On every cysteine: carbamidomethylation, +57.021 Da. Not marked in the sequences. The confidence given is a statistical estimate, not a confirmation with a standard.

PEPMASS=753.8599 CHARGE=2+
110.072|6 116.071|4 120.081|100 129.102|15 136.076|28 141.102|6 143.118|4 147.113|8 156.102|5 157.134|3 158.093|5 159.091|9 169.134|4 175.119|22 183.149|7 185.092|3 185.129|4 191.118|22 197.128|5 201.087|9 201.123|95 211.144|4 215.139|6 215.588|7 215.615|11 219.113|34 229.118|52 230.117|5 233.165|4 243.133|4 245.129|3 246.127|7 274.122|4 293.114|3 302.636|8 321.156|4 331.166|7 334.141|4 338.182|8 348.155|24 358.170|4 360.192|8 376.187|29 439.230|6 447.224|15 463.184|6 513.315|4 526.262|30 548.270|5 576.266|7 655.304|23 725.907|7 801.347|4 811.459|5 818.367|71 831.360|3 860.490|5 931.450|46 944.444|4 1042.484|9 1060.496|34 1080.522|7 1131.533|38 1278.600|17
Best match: DIFAEIYESTYR 0.99
Modified residues: none; Molecular formula: C69H99N15O23; Theoretical neutral mass: 1505.7038 Da; Precursor mass error: +0.9 ppm; Matched intensity: 79%; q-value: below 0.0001; Stretches of unproven order: D1-I2
Interpreted peaks:
  120.08 imm F
  201.12 a2
  818.37 y6
  229.12 b2
  931.45 y7
  1131.53 y9
  1060.50 y8
  219.11 int. FA
  526.26 y4
  376.19 b3
  136.08 imm Y
  348.16 int. FAE
  655.30 y5
  191.12 int. FA-CO
  175.12 y1
  1278.60 y10
  447.22 b4
  201.09 int. AE
  1042.48 y8-H2O
  338.18 y2
  576.27 b5
  439.23 y3
  215.14 int. EI-CO
  158.09 y1-NH3
  548.27 a5
  321.16 y2-NH3
  801.35 y6-NH3
  243.13 int. EI
  293.11 int. YE

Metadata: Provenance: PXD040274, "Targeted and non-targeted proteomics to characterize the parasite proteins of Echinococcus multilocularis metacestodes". The sample derives from Echinococcus multilocularis. Sample details: material: metacestode vesicle tissue; method: nanoLC C18, Q Exactive, data-dependent label-free. Enzyme used for proteolysis: trypsin. Ions fragmented via HCD.